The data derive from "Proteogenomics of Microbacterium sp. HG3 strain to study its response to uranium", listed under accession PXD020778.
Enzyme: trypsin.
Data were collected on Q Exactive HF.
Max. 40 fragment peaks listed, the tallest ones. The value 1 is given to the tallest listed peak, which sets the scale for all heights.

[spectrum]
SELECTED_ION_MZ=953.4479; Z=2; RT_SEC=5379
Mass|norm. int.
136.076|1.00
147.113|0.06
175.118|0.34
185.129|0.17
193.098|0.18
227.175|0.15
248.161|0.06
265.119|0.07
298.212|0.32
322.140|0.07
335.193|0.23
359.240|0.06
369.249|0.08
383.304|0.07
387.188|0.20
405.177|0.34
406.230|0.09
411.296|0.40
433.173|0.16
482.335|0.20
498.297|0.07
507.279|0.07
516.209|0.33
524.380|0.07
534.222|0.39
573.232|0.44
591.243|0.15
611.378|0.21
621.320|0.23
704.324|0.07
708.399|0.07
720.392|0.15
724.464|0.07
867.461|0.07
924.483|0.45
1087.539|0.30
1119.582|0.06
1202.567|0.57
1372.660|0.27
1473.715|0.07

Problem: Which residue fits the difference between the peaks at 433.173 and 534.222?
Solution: The step is 101.049; threonine (T) has residue mass 101.048 and matches it.

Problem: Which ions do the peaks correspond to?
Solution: 136.076 is immonium Y | 147.113 is y1 | 248.161 is y2 | 265.119 is int YT | 322.140 is int TGY | 335.193 is y3 | 387.188 is int TGLD | 405.177 is a4 | 406.230 is y4 | 433.173 is b4 | 507.279 is y5 | 516.209 is b5-18 | 534.222 is b5 | 573.232 is b6-18 | 591.243 is b6 | 621.320 is y6 | 704.324 is b7 | 720.392 is y7 | 867.461 is y8 | 924.483 is y9 | 1087.539 is y10 | 1202.567 is y11 | 1372.660 is y13 | 1473.715 is y14

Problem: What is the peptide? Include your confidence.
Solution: (pyro)-QTGYTGLDYGFVNTASTK
Confidence: very high

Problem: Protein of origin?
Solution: Citrate synthase (gltA, A0A4Y4BAI9, Microbacterium maritypicum), residues 61 to 78; it is shared, with other genes numbering 2.

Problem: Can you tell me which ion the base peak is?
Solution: The ion immonium Y accounts for m/z 136.076: the immonium ion of tyrosine.